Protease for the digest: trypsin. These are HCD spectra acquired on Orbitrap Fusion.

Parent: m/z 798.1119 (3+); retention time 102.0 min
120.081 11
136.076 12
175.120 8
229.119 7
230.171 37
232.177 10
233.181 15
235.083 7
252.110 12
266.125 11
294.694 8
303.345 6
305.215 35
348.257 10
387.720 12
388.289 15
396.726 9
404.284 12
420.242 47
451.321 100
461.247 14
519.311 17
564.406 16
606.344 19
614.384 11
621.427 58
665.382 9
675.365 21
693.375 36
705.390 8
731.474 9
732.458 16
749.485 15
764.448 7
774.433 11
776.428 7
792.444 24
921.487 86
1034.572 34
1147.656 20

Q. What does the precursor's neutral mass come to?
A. 2391.314 Da, the result of (m/z minus 1.00728) times 3.

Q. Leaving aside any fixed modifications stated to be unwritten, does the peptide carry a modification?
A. Yes, report a TMTpro tag on the N-terminus and a TMTpro tag on K16.

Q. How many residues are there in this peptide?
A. 16 residues.

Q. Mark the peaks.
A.
451.321,y1 +K(tmtpro)
564.406,y2 +I
621.427,y3 +G
749.485,y4 +Q
420.242,b1 +(tmtpro)-D
519.311,b2 +V
606.344,b3 +S
693.375,b4 +S
792.444,b5 +V
921.487,b6 +E
1034.572,b7 +L
1147.656,b8 +L
731.474,y4-H2O
732.458,y4-NH3
675.365,b4-H2O
774.433,b5-H2O
665.382,a4
764.448,a5
229.119,int. VE
252.110,int. NH
266.125,int. HQ
305.215,cleaved tag

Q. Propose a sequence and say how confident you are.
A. (tmtpro)-DVSSVELLMNNHQGIK(tmtpro)
Probability: 99%

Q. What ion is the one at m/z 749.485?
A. m/z 749.485 corresponds to y4, i.e. the last 4 residues (QGIK), charge 1+.

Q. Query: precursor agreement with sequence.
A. The calculated m/z equals 798.1099; accordingly, the error equals +2.6 ppm.

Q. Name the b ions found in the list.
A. b1, b2, b3, b4, b5, b6, b7 and b8.